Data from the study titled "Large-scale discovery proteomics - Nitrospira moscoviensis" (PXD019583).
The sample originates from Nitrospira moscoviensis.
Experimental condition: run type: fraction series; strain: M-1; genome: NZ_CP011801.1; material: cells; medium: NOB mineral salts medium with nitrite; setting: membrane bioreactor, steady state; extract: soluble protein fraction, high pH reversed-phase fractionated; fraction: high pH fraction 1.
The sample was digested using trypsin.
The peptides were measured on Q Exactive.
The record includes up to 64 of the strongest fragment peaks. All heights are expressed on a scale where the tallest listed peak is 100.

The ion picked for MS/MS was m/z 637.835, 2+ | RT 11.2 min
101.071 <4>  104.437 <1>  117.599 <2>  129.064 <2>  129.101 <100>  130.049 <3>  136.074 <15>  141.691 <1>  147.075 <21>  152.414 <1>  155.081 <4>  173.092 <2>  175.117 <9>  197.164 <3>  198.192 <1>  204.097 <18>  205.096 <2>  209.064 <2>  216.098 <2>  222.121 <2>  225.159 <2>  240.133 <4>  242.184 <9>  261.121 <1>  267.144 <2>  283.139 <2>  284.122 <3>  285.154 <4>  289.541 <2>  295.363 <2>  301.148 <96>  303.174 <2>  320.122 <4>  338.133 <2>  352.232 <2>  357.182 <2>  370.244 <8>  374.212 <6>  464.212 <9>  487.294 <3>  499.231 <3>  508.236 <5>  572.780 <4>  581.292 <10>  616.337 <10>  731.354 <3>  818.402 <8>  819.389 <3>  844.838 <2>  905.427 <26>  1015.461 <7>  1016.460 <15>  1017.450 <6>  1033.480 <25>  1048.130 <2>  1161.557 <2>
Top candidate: IKQSSDELAQR
Certainty: 0.99
Modifications: none
Molecular formula: C52H91N17O20
Calculated monoisotopic mass: 1273.6626 Da
Matched intensity: 33%
Source protein: Putative Tol-Pal system protein YbgF (Modular protein) (NITMOv2_3694, A0A0K2GGL8)
Position in protein: 53-63
Ions assigned:
101.071 imm Q
175.117 y1
225.159 b2-17
242.184 b2
303.174 y2
352.232 b3-18
357.182 y3-17
370.244 b3
374.212 y3
487.294 y4
508.236 y9-18^2+
572.780 y10-17^2+
581.292 y10^2+
616.337 y5
731.354 y6
818.402 y7
905.427 y8
1015.461 y9-18
1016.460 y9-17
1033.480 y9